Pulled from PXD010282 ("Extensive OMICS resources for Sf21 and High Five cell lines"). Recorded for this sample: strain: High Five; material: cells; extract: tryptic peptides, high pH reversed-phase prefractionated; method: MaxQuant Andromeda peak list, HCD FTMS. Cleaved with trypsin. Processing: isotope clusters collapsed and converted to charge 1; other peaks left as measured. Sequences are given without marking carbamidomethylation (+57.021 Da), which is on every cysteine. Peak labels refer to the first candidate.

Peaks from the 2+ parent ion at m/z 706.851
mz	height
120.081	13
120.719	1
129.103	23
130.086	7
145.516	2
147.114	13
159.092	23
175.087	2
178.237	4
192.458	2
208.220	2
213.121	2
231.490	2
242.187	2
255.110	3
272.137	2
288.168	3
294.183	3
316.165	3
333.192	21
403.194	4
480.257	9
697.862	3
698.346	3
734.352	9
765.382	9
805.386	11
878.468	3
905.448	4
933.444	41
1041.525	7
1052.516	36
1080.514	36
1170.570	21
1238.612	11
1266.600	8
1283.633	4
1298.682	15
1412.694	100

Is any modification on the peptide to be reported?
None to report.

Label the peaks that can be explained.
147.114 is y1; 333.192 is y2; 480.257 is y3; 272.137 is b2; 734.352 is b6; 805.386 is b7; 403.194 is b7++; 933.444 is b8; 1080.514 is b9; 1266.600 is b10; 129.103 is y1-H2O; 130.086 is y1-NH3; 316.165 is y2-NH3; 255.110 is b2-NH3; 905.448 is a8; 1052.516 is a9; 698.346 is prec-NH3++; 1412.694 is prec; 120.081 is imm F; 159.092 is imm W

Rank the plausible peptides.
DRVFSEAQFWK
Probability correct: 99%

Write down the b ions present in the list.
b2, b6, b7, b8, b9 and b10.

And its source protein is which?
Muscle-specific protein 300 kDa isoform X1 (LOC118265080, A0A9R0F4L3, Spodoptera frugiperda), residues 11074 to 11084 (shared; other genes: 2).